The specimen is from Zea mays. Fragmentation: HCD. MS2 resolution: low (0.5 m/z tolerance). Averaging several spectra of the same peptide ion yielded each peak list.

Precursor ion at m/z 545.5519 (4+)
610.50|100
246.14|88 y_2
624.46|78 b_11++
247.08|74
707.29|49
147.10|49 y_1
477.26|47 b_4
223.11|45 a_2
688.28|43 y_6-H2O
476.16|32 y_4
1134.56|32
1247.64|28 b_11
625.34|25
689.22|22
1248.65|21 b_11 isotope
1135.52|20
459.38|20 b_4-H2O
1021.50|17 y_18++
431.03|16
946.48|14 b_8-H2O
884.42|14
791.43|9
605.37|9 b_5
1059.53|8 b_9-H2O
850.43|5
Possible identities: {"HLILKEDDIIGILETDDVK": "fairly high"}
Chemical formula: C97H163N23O33; Theoretical neutral mass: 2178.1784 Da; Intensity explained: 58%; Cleavages seen: 7 of 18